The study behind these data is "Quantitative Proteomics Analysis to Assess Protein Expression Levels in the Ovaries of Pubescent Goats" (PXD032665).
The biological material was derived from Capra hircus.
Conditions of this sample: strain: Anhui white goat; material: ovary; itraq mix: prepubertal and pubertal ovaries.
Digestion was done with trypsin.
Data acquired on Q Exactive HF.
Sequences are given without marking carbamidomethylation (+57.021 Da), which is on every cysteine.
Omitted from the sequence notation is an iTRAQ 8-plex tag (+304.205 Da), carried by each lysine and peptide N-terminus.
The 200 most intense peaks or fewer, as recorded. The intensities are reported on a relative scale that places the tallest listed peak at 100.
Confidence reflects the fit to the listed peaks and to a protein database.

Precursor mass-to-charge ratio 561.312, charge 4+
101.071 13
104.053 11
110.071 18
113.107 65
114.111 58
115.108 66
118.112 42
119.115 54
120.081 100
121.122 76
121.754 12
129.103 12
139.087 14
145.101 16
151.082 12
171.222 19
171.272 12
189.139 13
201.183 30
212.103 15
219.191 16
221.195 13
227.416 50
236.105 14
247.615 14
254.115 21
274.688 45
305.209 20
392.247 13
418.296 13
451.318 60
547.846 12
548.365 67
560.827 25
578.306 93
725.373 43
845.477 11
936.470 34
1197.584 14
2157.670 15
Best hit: SADFPNFNPSSLLPK
Certainty: 99%
Molecular formula: C89[13C]14H160N24[15N]2O29
Monoisotopic mass: 2241.2255 Da
Backbone bonds with an ion: 7 of 14
Protein: Carbonic anhydrase (CA2, A0A452EUD9)
Position in protein: 172-186
Organism: Capra hircus
Neutral mass: 2241.219 Da
Order not fixed by the main ion series: A2-D3, P5-N6, F7-N8, P9-L13
Ions assigned: 113.107 = tag reporter | 114.111 = tag reporter | 115.108 = tag reporter | 118.112 = tag reporter | 119.115 = tag reporter | 121.122 = tag reporter | 212.103 = int. PN | 274.688 = y(2)^2 | 392.247 = b(1) | 451.318 = y(1) | 548.365 = y(2) | 578.306 = b(3) | 725.373 = b(4) | 936.470 = b(6) | 1197.584 = b(8)